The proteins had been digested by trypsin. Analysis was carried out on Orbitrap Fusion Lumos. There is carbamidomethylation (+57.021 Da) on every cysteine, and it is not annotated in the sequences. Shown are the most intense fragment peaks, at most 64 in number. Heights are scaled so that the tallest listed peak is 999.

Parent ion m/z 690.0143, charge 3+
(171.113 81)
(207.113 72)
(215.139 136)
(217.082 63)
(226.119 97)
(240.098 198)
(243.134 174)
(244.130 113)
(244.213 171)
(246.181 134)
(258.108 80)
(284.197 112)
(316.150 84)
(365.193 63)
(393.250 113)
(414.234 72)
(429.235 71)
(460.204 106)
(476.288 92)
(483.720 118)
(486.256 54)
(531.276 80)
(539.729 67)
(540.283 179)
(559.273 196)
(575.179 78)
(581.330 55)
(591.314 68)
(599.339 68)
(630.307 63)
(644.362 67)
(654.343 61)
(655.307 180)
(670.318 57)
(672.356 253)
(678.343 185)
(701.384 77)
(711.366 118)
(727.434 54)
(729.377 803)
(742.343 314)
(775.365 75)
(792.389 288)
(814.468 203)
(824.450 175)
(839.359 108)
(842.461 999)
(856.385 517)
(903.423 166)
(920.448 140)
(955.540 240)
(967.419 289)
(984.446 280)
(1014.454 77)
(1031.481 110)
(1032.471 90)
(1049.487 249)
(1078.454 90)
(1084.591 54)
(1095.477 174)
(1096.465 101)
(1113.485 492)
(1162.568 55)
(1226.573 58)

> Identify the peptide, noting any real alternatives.
  DKSEVLGLIEQNSDM(+15.99)FVK - very strong

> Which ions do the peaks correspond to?
y_2 246.181
y_3 393.250
y_4 540.283
y_5 655.307
y_6 742.343
y_7 856.385
y_8 984.446
y_9 1113.485
y_10 1226.573
b_2 244.130
b_4 460.204
b_5 559.273
b_6 672.356
b_7 729.377
b_7^2+ 365.193
b_8 842.461
b_9 955.540
b_10 1084.591
y_4-CH4SO 476.288
y_5-CH4SO 591.314
y_6-CH4SO 678.343
y_7-CH4SO 792.389
y_7-NH3 839.359
y_8-CH4SO 920.448
y_8-NH3 967.419
y_8-H2O^2+ 483.720
y_9-CH4SO 1049.487
y_9-H2O 1095.477
y_9-NH3 1096.465
y_10-CH4SO 1162.568
b_2-H2O 226.119
b_6-H2O 654.343
b_7-H2O 711.366
b_8-H2O 824.450
b_16-NH3^2+ 903.423
a_5 531.276
a_6 644.362
a_7 701.384
a_8 814.468
internal LG 171.113
internal IE-CO 215.139
internal SE 217.082
internal EQ-H2O 240.098
internal IE 243.134
internal EQ 258.108
internal LGL 284.197
internal SEV 316.150
internal SEVL 429.235